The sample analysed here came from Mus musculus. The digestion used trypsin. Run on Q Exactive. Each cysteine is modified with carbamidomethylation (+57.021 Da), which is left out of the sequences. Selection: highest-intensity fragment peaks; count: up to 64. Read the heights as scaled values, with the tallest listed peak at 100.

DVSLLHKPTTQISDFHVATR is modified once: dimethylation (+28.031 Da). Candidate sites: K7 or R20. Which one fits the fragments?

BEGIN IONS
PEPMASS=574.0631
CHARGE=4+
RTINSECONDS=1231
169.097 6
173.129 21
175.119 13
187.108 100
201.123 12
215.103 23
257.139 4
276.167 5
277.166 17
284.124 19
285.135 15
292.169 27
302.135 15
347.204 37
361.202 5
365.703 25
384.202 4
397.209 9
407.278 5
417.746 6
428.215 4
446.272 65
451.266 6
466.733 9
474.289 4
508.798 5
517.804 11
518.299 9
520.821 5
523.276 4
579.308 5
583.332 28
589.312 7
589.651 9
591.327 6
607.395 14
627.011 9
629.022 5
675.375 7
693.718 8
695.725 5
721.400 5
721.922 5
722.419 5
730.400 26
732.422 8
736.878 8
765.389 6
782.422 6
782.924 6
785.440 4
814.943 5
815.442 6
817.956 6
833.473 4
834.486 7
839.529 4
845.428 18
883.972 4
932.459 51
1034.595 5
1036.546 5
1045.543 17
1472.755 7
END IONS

Evidence: y3 at 347.204, y4 at 446.272 and y8 at 932.459. Fits K7. Does not fit R20. K7 is the site: DVSLLHK(me2)PTTQISDFHVATR.

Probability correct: 90%
Peak labels: y1 175.12, y2 276.17, y3 347.20, y4 446.27, y5 583.33, y5(2+) 292.17, y6 730.40, y6(2+) 365.70, y7 845.43, y8 932.46, y8(2+) 466.73, y9 1045.54, y9(2+) 523.28, y13 1472.76, y13(2+) 736.88, y14(2+) 814.94, y15(3+) 589.31, y16(3+) 627.01, y18(3+) 693.72, b2 215.10, b3 302.14, b14(2+) 782.42, b3-H2O 284.12, b4-H2O 397.21, b8-NH3(2+) 451.27, a2 187.11, int SL-CO 173.13, int SL 201.12, int FH-CO 257.14, int FH 285.14, int FHV 384.20, int LHK(me2) 407.28, int PTTQ 428.22, y15(3+) iso1 589.65, b14(2+) iso1 782.92, y14(2+) iso1 815.44